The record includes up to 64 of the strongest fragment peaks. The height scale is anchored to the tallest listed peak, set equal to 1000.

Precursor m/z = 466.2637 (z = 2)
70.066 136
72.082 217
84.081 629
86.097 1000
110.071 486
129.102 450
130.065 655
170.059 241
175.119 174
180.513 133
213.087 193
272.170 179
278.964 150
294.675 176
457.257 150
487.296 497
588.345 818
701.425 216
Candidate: ETLTSKPR
Confidence in the match: firm, 99%
Elemental formula: C39H70N12O14
Calculated monoisotopic mass: 930.5134 Da
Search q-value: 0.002
From protein: Serine/threonine-protein kinase PTK2/STK2 (PTK2, P47116)
Protein's organism: Saccharomyces cerevisiae
Peak assignments: imm(P) at 70.066, imm(K-NH3) at 84.081, imm(L/I) at 86.097, y1 at 175.119, b2-H2O at 213.087, y2 at 272.170, y5^2 at 294.675, parent-H2O^2 at 457.257, y4 at 487.296, y5 at 588.345, y6 at 701.425

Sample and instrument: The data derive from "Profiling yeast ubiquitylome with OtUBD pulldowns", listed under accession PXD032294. The biological material was derived from Saccharomyces cerevisiae. Peptides were generated by digestion with trypsin. Measured on Q Exactive.